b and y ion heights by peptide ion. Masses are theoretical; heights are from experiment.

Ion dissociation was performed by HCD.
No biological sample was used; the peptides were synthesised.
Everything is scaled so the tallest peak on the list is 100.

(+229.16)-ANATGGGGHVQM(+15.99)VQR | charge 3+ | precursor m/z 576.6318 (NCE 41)
175.1190/30[y1]  301.2073/10[b1]  303.1775/8[y2]
402.2459/9[y3]  415.2502/26[b2]  457.2373/3[y7^2]
476.7435/48[b9^2]  486.2874/29[b3]  526.2778/11[b10^2]
587.3350/15[b4]  590.3071/11[b11^2]  644.3565/10[b5]
677.3399/12[y5]  701.3780/14[b6]  758.3994/33[b7]
776.4083/6[y6]  815.4209/100[b8]  952.4798/6[b9]
1179.6068/5[b11]

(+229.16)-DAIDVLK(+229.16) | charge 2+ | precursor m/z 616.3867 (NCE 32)
345.1971/46[b1]  376.2757/33[y1]  416.2343/40[b2]
489.3598/28[y2]  529.3184/28[b3]  588.4282/59[y3]
644.3453/100[b4]  703.4551/44[y4]  743.4137/37[b5]
816.5392/22[y5]  856.4977/35[b6]  887.5764/48[y6]

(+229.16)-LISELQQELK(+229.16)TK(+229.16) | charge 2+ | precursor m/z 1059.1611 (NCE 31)
343.2543/90[b1]  376.2757/56[y1]  456.3383/100[b2]
477.3234/64[y2]  543.3704/36[b3]  602.8869/8[y6^2]
666.9162/13[y7^2]  672.4130/78[b4]  723.4583/30[y8^2]
785.4970/77[b5]  787.9796/9[y9^2]  821.0030/52[b10^2]
831.4955/24[y10^2]  834.5813/59[y3]  871.5269/36[b11^2]
888.0376/51[y11^2]  913.5556/66[b6]  947.6653/68[y4]
1041.6141/45[b7]  1076.7080/49[y5]  1170.6567/60[b8]
1204.7666/68[y6]  1283.7408/36[b9]  1332.8251/67[y7]
1445.9092/49[y8]  1574.9518/18[y9]  1640.9988/28[b10]
1661.9838/59[y10]  1742.0464/15[b11]  1775.0679/30[y11]

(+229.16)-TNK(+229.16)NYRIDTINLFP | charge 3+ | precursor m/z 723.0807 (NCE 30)
116.0706/57[y1]  263.1390/26[y2]  732.4222/10[b8^2]
782.9460/3[b9^2]  839.4880/7[b10^2]  896.5095/100[b11^2]
953.0516/100[b12^2]  1026.5857/50[b13^2]

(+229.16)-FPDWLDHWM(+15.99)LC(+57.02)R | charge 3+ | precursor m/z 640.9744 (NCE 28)
175.1190/12[y1]  335.1496/7[y2]  377.2386/17[b1]
391.1778/5[y5^2]  448.2337/12[y3]  459.7073/72[y6^2]
517.2208/21[y7^2]  570.7874/61[b7^2]  573.7628/10[y8^2]
589.3184/100[b3]  595.2690/26[y4]  663.8271/23[b8^2]
666.8024/100[y9^2]  737.3448/12[b9^2]  772.8423/8[y11^2]
775.3976/25[b4]  781.3484/35[y5]  793.8868/7[b10^2]
873.9022/4[b11^2]  888.4817/9[b5]  918.4073/7[y6]
1003.5087/36[b6]  1033.4342/11[y7]

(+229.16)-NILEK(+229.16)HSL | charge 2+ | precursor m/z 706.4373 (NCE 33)
110.0706/8[immonium H]  344.2131/50[b1]  356.1928/18[y3]
457.2972/29[b2]  528.8445/41[b5^2]  570.3813/25[b3]
597.3740/100[b6^2]  640.8900/77[b7^2]  699.4238/42[b4]
713.4507/29[y4]  842.4933/20[y5]  955.5774/33[y6]
1068.6615/22[y7]

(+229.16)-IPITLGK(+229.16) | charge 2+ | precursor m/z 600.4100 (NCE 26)
343.2543/82[b1]  376.2757/1[y1]  429.2865/6[y6^2]
433.2972/6[y2]  546.3813/4[y3]  553.3911/2[b3]
647.4290/7[y4]  654.4388/2[b4]  760.5130/2[y5]
767.5228/2[b5]  857.5658/100[y6]

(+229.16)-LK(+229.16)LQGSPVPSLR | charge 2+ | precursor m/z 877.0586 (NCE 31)
175.1190/89[y1]  288.2030/8[y2]  343.2543/36[b1]
375.2350/6[y3]  472.2878/74[y4]  543.3578/13[b6^2]
641.4184/71[b8^2]  668.4090/32[y6]  700.5121/55[b2]
705.9351/44[y11^2]  733.4608/13[b10^2]  755.4410/16[y7]
790.0028/24[b11^2]  812.4625/70[y8]  813.5963/20[b3]
940.5211/33[y9]  998.6763/15[b5]  1053.6051/49[y10]
1085.7083/46[b6]  1281.8295/100[b8]  1410.8630/34[y11]
1465.9143/12[b10]  1578.9983/33[b11]